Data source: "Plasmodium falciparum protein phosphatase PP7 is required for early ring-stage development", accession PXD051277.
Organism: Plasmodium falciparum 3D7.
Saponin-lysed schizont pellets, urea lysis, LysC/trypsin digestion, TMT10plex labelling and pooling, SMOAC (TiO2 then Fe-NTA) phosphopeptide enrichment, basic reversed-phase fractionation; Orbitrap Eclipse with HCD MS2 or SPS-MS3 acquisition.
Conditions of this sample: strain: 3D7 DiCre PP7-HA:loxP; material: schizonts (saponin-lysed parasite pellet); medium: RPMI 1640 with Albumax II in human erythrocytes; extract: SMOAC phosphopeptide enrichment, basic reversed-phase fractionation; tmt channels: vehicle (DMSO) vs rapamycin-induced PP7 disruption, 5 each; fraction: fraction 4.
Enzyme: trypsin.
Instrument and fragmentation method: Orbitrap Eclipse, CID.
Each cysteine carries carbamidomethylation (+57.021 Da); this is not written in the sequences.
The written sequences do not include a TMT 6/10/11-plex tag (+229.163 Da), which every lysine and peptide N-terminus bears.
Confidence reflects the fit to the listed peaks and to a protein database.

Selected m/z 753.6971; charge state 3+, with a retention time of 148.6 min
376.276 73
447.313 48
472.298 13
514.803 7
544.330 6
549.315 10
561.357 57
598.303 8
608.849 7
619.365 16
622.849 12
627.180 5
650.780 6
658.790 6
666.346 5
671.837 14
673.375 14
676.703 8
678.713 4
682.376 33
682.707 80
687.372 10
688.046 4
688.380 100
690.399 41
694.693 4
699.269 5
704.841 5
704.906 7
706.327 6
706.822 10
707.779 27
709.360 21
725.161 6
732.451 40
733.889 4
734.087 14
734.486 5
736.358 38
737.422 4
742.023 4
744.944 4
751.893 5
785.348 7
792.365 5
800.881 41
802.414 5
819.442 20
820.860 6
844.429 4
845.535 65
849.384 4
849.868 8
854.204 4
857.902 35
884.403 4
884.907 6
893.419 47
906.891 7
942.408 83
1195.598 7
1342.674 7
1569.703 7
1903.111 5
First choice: EIFIIS[+79.9663]NS[+79.9663]FEENAK
Posterior probability: 0.99
Mass error: +0.7 ppm | Cleavages seen: 9 of 13 | Protein: Serine/threonine protein kinase, putative (PF3D7_1145200, Q8IHR5) | Residues: 766-779 | Residues whose order the peaks leave open: E1-I2, S6-F9
Peaks accounted for: y1 376.28, y2 447.31, y3 561.36, y4 690.40, y5 819.44, y9(2+) 707.78, y11(2+) 820.86, b2 472.30, b3 619.37, b4 732.45, b5 845.54, y3-NH3 544.33, y4-NH3 673.38, y5-NH3 802.41, y9-H3PO4(2+) 658.79, y9-NH3(2+) 699.27, b8-H3PO4 1195.60, b9-H3PO4 1342.67